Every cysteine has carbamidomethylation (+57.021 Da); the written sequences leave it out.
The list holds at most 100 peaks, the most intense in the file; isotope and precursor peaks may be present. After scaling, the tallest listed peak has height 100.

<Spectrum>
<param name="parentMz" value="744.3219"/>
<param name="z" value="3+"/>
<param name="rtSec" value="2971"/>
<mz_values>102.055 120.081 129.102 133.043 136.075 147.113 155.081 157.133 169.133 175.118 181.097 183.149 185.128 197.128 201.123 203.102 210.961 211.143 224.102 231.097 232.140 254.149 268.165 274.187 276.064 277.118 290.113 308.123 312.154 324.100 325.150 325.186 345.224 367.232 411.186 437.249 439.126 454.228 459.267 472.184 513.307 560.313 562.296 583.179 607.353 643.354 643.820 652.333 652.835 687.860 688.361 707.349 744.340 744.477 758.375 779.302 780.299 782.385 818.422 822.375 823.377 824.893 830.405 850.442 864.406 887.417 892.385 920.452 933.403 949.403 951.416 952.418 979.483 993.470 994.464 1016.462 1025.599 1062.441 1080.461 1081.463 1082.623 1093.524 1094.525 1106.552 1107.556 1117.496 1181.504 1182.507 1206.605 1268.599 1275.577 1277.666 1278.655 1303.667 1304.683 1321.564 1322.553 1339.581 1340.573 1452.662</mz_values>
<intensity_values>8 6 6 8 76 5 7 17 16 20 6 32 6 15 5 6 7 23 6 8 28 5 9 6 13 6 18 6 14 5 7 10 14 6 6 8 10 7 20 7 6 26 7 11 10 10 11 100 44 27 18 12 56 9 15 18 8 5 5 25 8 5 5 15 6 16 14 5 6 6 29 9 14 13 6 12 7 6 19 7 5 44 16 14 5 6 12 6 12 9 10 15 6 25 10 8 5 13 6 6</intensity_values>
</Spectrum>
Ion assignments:
- 175.118: y1+ +R
- 232.140: y2+ +G
- 345.224: y3+ +L
- 459.267: y4+ +N
- 560.313: y5+ +T
- 707.349: y6+ +M[Oxidation]
- 822.375: y7+ +D
- 951.416: y8+ +E
- 1080.461: y9+ +E
- 1181.504: y10+ +T
- 1339.581: y12+ +GT
- 1452.662: y13+ +L
- 824.893: y15++ +PV
- 308.123: b3+ +GSY
- 583.179: b5+ +CD
- 779.302: b7+ +PV
- 892.385: b8+ +L
- 949.403: b9+ +G
- 643.354: y6-CH4SO+
- 758.375: y7-CH4SO+
- 887.417: y8-CH4SO+
- 933.403: y8-H2O+
- 1016.462: y9-CH4SO+
- 1062.441: y9-H2O+
- 1275.577: y12-CH4SO+
- 1321.564: y12-H2O+
- 290.113: b3-H2O+
- 312.154: internal DPV
- 367.232: internal PVLG
- 439.126: internal YCD
- 472.184: internal CDPV
- 102.055: E immonium
- 133.043: C(cam) immonium
- 136.075: Y immonium
- 780.299: b7+ M+1
- 823.377: y7+ M+1
- 952.418: y8+ M+1
- 1081.463: y9+ M+1
- 1182.507: y10+ M+1
Match: GSYCDPVLGTTEEDM[Oxidation]TNLGR (prob. 99%)
Modifications: oxidation on M15 | Monoisotopic mass: 2229.9518 Da | Precursor mass error: -3.6 ppm | Protein: Polyamine oxidase 1-like (LOC116306661, A0A6P8J550) | Position in protein: 184-203 | Residues whose order the peaks leave open: G1-Y3, C4-D5, P6-V7
Another precursor seems to contribute: AIPLNENEGLYVR, charge 2, m/z 744.40; its peaks: b2+ 185.128, y2+ 274.187, y3+ 437.249, y5+ 607.353, y7+ 850.442, y8+ 979.483, y9+ 1093.524, y10+ 1206.605, y11+ 1303.667

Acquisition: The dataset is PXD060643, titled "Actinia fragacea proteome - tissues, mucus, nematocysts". The sample analysed here came from Actinia fragacea. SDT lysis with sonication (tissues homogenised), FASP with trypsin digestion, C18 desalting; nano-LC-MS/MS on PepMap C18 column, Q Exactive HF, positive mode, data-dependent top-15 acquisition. Digestion was done with trypsin. The peptides were measured on Q Exactive HF.